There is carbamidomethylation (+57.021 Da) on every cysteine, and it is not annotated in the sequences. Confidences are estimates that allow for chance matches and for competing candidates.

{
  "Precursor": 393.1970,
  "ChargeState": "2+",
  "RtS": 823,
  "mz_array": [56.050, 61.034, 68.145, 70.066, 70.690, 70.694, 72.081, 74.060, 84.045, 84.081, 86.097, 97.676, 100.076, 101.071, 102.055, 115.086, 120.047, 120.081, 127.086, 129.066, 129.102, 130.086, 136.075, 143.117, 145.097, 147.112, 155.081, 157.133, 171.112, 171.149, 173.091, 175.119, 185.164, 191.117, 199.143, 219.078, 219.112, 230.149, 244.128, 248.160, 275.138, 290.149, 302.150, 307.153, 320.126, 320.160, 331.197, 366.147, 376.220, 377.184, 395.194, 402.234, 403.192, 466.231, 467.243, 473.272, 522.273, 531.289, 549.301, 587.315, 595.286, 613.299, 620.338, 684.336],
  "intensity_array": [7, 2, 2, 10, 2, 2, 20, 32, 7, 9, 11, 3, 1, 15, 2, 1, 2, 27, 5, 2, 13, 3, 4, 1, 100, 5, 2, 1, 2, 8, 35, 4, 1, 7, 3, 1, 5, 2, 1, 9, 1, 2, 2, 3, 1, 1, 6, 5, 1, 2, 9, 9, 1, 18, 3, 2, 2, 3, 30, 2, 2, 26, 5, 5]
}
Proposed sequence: TAFAM[Oxidation]TK
Posterior probability: 99%
Modified residues: oxidation on M5
Molecular formula: C34H56N8O11S
Monoisotopic mass: 784.3789 Da
Intensity explained: 74%
Cleavages seen: 6 of 6
Cleavage: one end was not made by the enzyme
Residues whose order the peaks leave open: none
Ion assignments:
a1	74.060
immonium K-NH3	84.081
immonium F	120.081
y1-H2O	129.102
y1-NH3	130.086
a2	145.097
y1	147.112
b2-H2O	155.081
b2	173.091
int AF-CO	191.117
int AM[Oxidation]	219.078
int AF	219.112
y2-H2O	230.149
y2	248.160
int AFA	290.149
b3-H2O	302.150
y5^2	307.153
int AM[Oxidation]T	320.126
b3	320.160
y3-CH4SO	331.197
int FAM[Oxidation]	366.147
y3-H2O	377.184
y3	395.194
y4-CH4SO	402.234
y4	466.231
y5-CH4SO	549.301
y5-H2O	595.286
y5	613.299
y6-CH4SO	620.338
y6	684.336

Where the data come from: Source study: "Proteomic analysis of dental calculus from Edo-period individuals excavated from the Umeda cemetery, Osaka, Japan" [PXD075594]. The biological source of the sample is Homo sapiens. Conditions of this sample: material: dental calculus (archaeological). The enzyme used for digestion was trypsin. Tandem mass spectra were obtained on Q Exactive Plus by means of HCD fragmentation.